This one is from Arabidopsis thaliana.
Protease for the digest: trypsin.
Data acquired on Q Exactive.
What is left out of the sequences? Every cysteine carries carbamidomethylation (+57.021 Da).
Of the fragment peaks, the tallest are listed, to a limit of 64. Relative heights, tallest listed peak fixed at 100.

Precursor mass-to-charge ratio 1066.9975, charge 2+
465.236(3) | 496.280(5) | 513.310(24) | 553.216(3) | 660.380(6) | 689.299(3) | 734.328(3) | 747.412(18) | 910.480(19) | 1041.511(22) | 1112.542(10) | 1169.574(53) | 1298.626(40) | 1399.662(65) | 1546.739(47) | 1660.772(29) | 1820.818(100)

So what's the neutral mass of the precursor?
The calculation (m/z − 1.00728) × 2 returns 2131.980 Da.

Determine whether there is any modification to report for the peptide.
No, nothing to report.

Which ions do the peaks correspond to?
513.310: y4, 660.380: y5, 747.412: y6, 910.480: y7, 1041.511: y8, 1112.542: y9, 1169.574: y10, 1298.626: y11, 1399.662: y12, 1546.739: y13, 1660.772: y14, 1820.818: y15, 734.328: b6, 496.280: y4-NH3

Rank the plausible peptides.
NVVCNFTEGAMYSFPQIR, probability 0.99

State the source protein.
Glutamate--glyoxylate aminotransferase 1 (GGAT1, Q9LR30), residues 379 to 396.